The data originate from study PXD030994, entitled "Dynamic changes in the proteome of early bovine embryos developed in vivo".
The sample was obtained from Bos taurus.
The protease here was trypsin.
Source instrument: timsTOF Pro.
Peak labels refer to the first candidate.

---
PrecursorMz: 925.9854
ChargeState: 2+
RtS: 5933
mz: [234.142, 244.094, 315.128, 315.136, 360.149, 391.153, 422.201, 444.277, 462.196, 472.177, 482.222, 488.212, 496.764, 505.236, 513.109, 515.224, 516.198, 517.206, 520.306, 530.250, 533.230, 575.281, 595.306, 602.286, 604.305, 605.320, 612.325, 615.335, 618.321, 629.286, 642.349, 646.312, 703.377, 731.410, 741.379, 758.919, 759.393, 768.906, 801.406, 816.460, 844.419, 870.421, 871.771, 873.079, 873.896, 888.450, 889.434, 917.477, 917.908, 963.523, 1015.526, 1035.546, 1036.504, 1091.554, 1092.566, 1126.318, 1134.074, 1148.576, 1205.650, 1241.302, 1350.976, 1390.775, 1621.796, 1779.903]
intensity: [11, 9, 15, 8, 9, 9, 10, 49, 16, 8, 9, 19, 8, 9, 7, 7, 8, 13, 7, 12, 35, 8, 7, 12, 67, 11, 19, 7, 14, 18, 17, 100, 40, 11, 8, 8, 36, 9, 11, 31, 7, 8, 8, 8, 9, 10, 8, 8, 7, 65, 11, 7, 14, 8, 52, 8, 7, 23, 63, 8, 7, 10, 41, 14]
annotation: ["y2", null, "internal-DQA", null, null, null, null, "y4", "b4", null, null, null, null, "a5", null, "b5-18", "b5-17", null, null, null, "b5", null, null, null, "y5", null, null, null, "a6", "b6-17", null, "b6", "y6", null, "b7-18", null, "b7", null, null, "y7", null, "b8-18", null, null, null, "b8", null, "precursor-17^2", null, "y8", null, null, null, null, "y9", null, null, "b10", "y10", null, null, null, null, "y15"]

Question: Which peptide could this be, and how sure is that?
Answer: AFDQALLEFLVC(cam)PLSK [99%]

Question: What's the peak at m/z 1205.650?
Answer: The m/z 1205.650 peak is y10, meaning the last 10 residues (LEFLVCPLSK), charge 1+.

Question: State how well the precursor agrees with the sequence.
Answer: Calculated m/z 925.9897 implies an error of -4.6 ppm.